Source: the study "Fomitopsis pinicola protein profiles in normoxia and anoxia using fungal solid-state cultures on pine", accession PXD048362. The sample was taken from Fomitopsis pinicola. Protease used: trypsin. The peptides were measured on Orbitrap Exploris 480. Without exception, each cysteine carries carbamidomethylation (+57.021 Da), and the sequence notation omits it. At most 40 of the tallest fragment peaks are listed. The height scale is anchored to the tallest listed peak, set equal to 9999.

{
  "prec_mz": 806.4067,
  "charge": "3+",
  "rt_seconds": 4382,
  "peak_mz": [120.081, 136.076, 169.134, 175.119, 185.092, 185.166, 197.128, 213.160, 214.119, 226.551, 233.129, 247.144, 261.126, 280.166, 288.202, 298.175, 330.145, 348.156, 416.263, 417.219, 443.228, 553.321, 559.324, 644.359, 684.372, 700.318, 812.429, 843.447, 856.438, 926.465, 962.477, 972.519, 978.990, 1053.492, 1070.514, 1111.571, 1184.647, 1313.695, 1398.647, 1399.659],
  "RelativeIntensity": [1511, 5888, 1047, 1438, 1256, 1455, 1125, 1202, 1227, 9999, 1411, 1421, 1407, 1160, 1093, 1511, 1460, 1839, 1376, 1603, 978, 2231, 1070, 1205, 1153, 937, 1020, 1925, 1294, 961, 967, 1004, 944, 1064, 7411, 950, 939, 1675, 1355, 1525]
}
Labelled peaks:
mz,ion
175.12,y1 +R
288.20,y2 +I
416.26,y3 +Q
553.32,y4 +H
684.37,y5 +M
812.43,y6 +Q
926.47,y7 +N
1070.51,y9 +GS
1398.65,y12 +DNV
978.99,y17^2+
261.13,b2 +YP
348.16,b3 +S
1053.49,y9-NH3
330.15,b3-H2O
443.23,b4-H2O
233.13,a2
185.09,internal PS
214.12,internal VN
247.14,internal FV
280.17,internal PSI-H2O
298.18,internal PSI
120.08,imm(F)
136.08,imm(Y)
1399.66,y12 13C
Best candidate: YPSIFVVNVDNVGSNQMHQIR (99%)
Share of listed intensity explained: 60%
Backbone bonds with an ion: 12 of 20
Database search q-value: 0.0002